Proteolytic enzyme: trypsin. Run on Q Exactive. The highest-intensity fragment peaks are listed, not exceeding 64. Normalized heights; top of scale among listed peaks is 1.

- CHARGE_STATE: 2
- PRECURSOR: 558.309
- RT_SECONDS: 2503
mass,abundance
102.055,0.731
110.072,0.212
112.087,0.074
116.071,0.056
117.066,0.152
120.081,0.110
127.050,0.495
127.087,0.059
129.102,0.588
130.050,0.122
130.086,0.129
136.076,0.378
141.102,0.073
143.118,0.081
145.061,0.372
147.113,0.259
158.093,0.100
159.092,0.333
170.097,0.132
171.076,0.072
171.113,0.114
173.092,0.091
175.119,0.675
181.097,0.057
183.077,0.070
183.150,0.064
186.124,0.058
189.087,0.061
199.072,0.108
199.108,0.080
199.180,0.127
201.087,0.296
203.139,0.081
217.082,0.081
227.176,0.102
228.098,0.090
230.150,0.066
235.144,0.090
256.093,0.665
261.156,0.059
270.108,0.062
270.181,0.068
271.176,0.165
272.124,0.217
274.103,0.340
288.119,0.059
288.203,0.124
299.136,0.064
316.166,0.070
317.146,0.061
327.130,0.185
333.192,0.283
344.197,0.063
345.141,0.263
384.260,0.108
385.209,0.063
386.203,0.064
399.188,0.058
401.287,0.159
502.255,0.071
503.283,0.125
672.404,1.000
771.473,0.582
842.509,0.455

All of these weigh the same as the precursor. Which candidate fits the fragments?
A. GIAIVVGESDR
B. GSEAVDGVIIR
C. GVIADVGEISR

Answer: B, GSEAVDGVIIR.

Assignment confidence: high
Interpreted peaks: y6 = 672.404, immonium E = 102.055, y1 = 175.119, b3-H2O = 256.093, y7 = 771.473, b2-H2O = 127.050, y8 = 842.509, b2 = 145.061, b3 = 274.103, EA internal = 201.087, b4 = 345.141, VDG internal = 272.124, b4-H2O = 327.130, y2-NH3 = 271.176, y3 = 401.287, a2 = 117.066, II-CO internal = 199.180, y2 = 288.203, AV internal = 171.113, SE-H2O internal = 199.072, y3-NH3 = 384.260, II internal = 227.176, y1-NH3 = 158.093, EA-CO internal = 173.092, AV-CO internal = 143.118, SE internal = 217.082, immonium R-NH3 = 112.087, EA-H2O internal = 183.077, GVI internal = 270.181, DGVI internal = 385.209, SEA-H2O internal = 270.108, a4 = 317.146, SE-CO internal = 189.087, SEA internal = 288.119